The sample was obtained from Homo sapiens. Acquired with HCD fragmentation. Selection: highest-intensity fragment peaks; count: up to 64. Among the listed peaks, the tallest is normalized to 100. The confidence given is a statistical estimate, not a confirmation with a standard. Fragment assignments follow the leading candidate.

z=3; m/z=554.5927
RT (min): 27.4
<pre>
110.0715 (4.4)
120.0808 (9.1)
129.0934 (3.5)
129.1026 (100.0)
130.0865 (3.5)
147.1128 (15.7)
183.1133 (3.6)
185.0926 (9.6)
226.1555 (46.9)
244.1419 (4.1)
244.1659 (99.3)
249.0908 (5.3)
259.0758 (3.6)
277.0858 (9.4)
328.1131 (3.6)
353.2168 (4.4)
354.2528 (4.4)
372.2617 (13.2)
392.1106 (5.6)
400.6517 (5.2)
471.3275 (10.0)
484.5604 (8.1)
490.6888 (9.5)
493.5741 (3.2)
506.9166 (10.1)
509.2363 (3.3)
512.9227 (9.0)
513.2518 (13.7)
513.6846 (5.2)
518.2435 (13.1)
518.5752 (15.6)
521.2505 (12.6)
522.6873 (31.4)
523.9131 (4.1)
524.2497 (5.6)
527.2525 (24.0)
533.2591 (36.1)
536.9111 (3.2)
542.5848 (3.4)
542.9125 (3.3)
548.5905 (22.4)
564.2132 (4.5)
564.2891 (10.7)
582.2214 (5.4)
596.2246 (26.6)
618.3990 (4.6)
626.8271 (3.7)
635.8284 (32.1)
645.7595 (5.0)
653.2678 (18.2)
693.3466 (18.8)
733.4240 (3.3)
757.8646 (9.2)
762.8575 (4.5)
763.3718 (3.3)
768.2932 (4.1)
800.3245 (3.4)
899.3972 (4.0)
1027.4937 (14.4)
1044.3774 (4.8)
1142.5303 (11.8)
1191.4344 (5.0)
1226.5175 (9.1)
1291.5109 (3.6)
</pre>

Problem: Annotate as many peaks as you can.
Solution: 147.11 (y1 +K), 244.17 (y2 +P), 372.26 (y3 +K), 471.33 (y4 +V), 618.40 (y5 +F), 733.42 (y6 +D), 635.83 (y10++), 693.35 (y11++ +D), 757.86 (y12++ +E), 277.09 (b2 +M[+15.9949]E), 392.11 (b3 +D), 400.65 (b6++ +HRD), 1044.38 (b8 +ED), 522.69 (b8++), 1191.43 (b9 +F), 596.22 (b9++), 645.76 (b10++ +V), 129.10 (y1-H2O), 130.09 (y1-NH3), 226.16 (y2-H2O), 354.25 (y3-H2O), 626.83 (y10-H2O++), 259.08 (b2-H2O), 328.11 (b3-CH4SO), 513.68 (b8-H2O++), 249.09 (a2), 533.26 (precursor-CH4SO+++), 548.59 (precursor-H2O+++), 110.07 (immonium H), 120.08 (immonium F)

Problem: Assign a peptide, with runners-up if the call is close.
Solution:
1. M[+15.9949]EDHRDEDFVKPK | almost certain

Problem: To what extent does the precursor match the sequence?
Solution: Error in ppm: +2.9 (calculated m/z 554.5911).

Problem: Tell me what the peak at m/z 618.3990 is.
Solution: The peak at m/z 618.3990 is assigned to y5, which represents the last 5 residues (FVKPK), charge 1+.